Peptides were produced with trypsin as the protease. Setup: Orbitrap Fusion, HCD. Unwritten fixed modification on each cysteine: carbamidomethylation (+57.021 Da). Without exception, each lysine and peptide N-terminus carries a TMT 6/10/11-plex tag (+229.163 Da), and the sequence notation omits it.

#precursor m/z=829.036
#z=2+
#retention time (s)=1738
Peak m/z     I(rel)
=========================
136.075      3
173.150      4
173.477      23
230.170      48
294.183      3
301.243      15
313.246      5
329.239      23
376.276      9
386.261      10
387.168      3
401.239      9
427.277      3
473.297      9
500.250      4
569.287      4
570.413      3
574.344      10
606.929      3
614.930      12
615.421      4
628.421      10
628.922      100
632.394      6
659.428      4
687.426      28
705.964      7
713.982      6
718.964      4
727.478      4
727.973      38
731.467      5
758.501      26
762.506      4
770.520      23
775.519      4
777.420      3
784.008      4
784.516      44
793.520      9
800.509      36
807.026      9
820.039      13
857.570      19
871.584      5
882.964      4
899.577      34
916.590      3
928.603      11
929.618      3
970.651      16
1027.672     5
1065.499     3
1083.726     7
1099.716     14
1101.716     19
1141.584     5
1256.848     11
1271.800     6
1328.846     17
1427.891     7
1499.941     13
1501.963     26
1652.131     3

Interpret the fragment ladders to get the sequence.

Precursor m/z 829.036 at 2+ works out to 1656.057 Da neutral mass.

Take water plus a proton (19.018) as the start and read the y series from the C-terminus:
y? 401.239: +382.221 = a gap of unknown composition
y? 758.501: +357.262 = K(+229.16)
y? 857.570: +99.069 = V
y? 970.651: +113.081 = L/I
y? 1083.726: +113.075 = L/I
y? 1271.800: +188.074 = a gap (could be G + M, or S + T, in either order)
Remainder from the last y ion to MH+: 385.26 = a gap (could be R, or G + V, after taking off the terminal +229.16, in either order)

We read the b series from the N-terminus, starting from a proton (1.007):
b1 329.239: +328.232 = V with the terminal +229.16
b2 386.261: +57.022 = G
b3 473.297: +87.036 = S
b4 574.344: +101.047 = T
b5 687.426: +113.082 = L/I
b6 800.509: +113.083 = L/I
b7 899.577: +99.068 = V
b8 1256.848: +357.271 = K(+229.16)
Last b ion to MH+ minus water: 382.21 = a gap of unknown composition

That gives VGSTLLVK[gap 382.221]; these steps do not settle the rest. L is written for L/I.

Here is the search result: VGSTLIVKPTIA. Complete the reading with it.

PTIA weighs 382.222, for the gap of 382.221.
The whole peptide comes to 1656.059 Da, against 1656.057 measured.

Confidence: 99%
Fragment assignments: y4 = 401.239; y5 = 758.501; y6 = 857.570; y7 = 970.651; y8 = 1083.726; y10 = 1271.800; y11 = 1328.846; b1 = 329.239; b2 = 386.261; b3 = 473.297; b4 = 574.344; b5 = 687.426; b6 = 800.509; b7 = 899.577; b8 = 1256.848; b8²⁺ = 628.922; b10²⁺ = 727.973; b11²⁺ = 784.516; b10-H2O²⁺ = 718.964; b11-H2O²⁺ = 775.519; a1 = 301.243; a5 = 659.428; a7 = 871.584; parent-H2O²⁺ = 820.039; cleaved tag = 230.170